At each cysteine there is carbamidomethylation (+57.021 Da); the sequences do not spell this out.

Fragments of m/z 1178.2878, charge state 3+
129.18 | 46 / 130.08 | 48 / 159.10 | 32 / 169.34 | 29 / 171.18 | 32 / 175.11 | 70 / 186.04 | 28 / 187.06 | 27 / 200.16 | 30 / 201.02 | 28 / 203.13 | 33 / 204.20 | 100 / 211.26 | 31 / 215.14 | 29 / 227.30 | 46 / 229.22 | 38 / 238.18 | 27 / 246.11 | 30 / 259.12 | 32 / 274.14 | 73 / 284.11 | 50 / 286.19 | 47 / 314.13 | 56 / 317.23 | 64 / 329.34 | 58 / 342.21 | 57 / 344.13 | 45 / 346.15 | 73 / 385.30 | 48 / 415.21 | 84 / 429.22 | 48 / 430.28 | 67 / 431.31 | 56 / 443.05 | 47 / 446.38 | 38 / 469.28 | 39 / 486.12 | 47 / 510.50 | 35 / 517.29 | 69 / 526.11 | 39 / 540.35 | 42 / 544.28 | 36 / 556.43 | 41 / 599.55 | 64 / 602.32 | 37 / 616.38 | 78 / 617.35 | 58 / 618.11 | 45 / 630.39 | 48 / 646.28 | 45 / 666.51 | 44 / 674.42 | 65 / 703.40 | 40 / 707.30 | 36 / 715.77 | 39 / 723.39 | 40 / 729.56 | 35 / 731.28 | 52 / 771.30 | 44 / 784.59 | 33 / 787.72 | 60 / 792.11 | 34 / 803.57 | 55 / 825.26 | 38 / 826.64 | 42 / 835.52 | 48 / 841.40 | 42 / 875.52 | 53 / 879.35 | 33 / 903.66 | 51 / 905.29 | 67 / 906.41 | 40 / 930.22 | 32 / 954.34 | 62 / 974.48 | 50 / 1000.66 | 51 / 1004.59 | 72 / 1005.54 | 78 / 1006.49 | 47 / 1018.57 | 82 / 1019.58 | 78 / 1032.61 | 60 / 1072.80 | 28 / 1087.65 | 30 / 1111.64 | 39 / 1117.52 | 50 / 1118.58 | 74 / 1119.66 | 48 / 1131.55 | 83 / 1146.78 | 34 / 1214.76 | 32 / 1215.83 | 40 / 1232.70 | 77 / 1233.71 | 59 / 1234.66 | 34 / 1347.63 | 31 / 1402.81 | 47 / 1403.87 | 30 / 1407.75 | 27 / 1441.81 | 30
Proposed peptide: KAM[Oxidation]LQDMAILTGGQVISEEVGLSLETADVSLLGK [0.55]; KAMLQDM[Oxidation]AILTGGQVISEEVGLSLETADVSLLGK [0.35]
The peaks do not settle the modification site.
Organism: Mycolicibacterium smegmatis | Observed mass: 3531.842 Da
Annotation (best match): y2 at 204.20 | b10 at 1131.55 | b9 at 1018.57 | y6 at 616.38 | y12 or b11 at 1232.70 | y5 at 517.29 | y4 at 430.28 | y3 at 317.23 | y10 at 1032.61 | y9 at 903.66 | y14 at 1402.81 | b6 at 703.40 | y14 M+1 at 1403.87 | b2 at 200.16 | y2-H2O at 186.04

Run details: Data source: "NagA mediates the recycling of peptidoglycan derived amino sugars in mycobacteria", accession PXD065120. Derived from Mycolicibacterium smegmatis. Conditions of this sample: material: whole cells; medium: Middlebrook 7H9; time: mid-exponential phase (OD600 0.8); genotype: wild type. Protein cleavage by trypsin. The measurements were made on Orbitrap Fusion. Fragment tolerance: 0.5 m/z.